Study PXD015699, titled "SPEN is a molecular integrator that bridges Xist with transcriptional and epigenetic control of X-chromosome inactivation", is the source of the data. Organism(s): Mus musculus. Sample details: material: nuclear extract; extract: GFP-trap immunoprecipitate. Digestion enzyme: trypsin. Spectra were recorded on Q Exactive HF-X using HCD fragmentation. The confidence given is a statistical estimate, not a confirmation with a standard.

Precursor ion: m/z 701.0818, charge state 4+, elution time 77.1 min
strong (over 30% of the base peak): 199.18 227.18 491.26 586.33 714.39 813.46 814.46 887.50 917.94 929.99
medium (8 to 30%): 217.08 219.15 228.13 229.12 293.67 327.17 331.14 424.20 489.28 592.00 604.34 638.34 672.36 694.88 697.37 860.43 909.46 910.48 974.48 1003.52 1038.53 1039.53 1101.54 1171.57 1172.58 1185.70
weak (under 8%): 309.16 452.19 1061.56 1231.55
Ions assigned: 491.26 = y5; 604.34 = y6 +L; 638.34 = y12++; 694.88 = y13++ +L; 860.43 = y16++ +SDE; 917.94 = y17++ +D; 974.48 = y18++ +L; 217.08 = b2 +TD; 586.33 = y6-H2O; 293.67 = y6-H2O++
Candidate: TDASSASSFLDSDELERTGIDLGTTGR (confidence 0.90)
Modifications: none | Elemental formula: C114H185N33O49 | Precursor mass error: -0.6 ppm | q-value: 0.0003 | Protein's organism: Mus musculus | Measured neutral mass: 2800.298 Da | Stretches of unproven order: T1-D2, A3-F9, S12-E14, E16-D21, G23-R27